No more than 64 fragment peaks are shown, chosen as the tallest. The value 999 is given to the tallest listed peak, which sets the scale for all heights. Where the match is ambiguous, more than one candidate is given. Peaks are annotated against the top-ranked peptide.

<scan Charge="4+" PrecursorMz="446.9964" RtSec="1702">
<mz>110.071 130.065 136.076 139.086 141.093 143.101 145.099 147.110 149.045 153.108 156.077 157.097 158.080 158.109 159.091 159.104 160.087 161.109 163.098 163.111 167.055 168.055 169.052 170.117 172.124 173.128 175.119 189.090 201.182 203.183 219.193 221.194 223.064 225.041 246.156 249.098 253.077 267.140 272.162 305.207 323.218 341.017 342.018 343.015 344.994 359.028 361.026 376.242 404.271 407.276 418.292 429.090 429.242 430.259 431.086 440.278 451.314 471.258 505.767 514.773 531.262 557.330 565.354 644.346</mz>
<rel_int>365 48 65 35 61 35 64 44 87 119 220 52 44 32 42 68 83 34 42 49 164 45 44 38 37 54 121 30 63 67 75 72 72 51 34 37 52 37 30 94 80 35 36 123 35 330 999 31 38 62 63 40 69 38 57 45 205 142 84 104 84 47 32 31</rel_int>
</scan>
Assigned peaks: y1 +R 175.119; y4 +NNQ 531.262; y5 +L 644.346; b5²⁺ 471.258; b6²⁺ +S 514.773; b6-H2O²⁺ 505.767; immonium H 110.071
Putative peptide: (itraq8)-RHEVDSILNNQR
Assignment confidence: fairly confident, 90%
Other contenders: none close
Calculated mass: 1783.9596 Da; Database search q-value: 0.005; Source protein: Lectin, mannose-binding, 1 (C7M84_019072, A0A423SFQ4); Position in protein: 375-386; Species: Penaeus vannamei; Observed mass: 1783.956 Da

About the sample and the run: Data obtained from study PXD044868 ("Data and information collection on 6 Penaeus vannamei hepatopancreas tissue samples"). Sample from Penaeus vannamei. The proteins had been digested by trypsin. The instrument used was Q Exactive HF.